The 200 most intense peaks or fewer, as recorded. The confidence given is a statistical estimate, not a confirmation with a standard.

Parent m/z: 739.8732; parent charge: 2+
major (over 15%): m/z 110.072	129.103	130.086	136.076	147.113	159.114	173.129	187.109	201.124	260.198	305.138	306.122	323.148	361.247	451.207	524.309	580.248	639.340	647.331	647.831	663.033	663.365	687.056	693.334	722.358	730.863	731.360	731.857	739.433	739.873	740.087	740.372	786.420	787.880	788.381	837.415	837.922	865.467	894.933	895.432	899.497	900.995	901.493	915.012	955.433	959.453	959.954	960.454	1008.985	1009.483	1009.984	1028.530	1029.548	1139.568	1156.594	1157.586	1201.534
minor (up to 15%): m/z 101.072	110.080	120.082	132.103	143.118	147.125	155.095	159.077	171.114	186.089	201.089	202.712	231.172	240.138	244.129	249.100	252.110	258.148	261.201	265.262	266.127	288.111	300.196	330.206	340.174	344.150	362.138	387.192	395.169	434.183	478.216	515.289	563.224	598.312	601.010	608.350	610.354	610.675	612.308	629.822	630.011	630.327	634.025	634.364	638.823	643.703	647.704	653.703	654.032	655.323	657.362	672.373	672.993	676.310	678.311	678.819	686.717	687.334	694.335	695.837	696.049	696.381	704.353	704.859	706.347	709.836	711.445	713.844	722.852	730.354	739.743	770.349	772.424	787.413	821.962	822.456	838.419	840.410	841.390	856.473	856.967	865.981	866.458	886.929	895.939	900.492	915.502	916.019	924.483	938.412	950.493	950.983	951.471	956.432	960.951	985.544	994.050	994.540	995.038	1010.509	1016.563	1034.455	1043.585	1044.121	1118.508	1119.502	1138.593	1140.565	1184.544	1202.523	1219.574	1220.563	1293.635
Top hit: ANHQELFDYTIK
Probability: 0.99
PTMs: none; Chemical formula: C67H99N17O21; Share of listed intensity explained: 47%; Measured neutral mass: 1477.732 Da; Stretches of unproven order: none
Annotated peaks:
m/z 147.113: y1
m/z 260.198: y2
m/z 361.247: y3
m/z 524.309: y4
m/z 639.340: y5
m/z 899.497: y7
m/z 1028.530: y8
m/z 1156.594: y9
m/z 647.331: y10^2+
m/z 704.353: y11^2+
m/z 186.089: b2
m/z 323.148: b3
m/z 451.207: b4
m/z 580.248: b5
m/z 693.334: b6
m/z 840.410: b7
m/z 955.433: b8
m/z 478.216: b8^2+
m/z 1118.508: b9
m/z 129.103: y1-H2O
m/z 130.086: y1-NH3
m/z 1138.593: y9-H2O
m/z 1139.568: y9-NH3
m/z 638.823: y10-NH3^2+
m/z 695.837: y11-NH3^2+
m/z 305.138: b3-H2O
m/z 306.122: b3-NH3
m/z 434.183: b4-NH3
m/z 563.224: b5-NH3
m/z 676.310: b6-NH3
m/z 938.412: b8-NH3
m/z 1201.534: b10-H2O
m/z 1202.523: b10-NH3
m/z 730.863: p-H2O^2+
m/z 731.360: p-NH3^2+
m/z 739.873: p^2+
m/z 252.110: int. NH
m/z 266.127: int. HQ
m/z 395.169: int. HQE
m/z 101.072: immonium Q
m/z 110.072: immonium H
m/z 120.082: immonium F
m/z 136.076: immonium Y
m/z 261.201: y2 iso1
m/z 647.831: y10^2+ iso1
m/z 694.335: b6 iso1
m/z 704.859: y11^2+ iso1
m/z 731.857: p-NH3^2+ iso1
m/z 740.372: p^2+ iso1
m/z 900.492: y7 iso1
m/z 956.432: b8 iso1
m/z 1119.502: b9 iso1
m/z 1140.565: y9-NH3 iso1

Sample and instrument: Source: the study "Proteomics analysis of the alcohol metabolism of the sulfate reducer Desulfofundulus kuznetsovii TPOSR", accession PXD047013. Sampled organism(s): Desulfofundulus sp. TPOSR. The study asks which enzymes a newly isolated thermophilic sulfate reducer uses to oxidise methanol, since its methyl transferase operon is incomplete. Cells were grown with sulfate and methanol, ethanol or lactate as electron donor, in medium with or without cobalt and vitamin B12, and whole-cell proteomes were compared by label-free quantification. Experimental condition: strain: TPOSR (DSM 110707); genome: GCF_011393055.1; material: cells; time: mid-exponential phase. Protease used: trypsin. These are HCD spectra acquired on Orbitrap Exploris 480.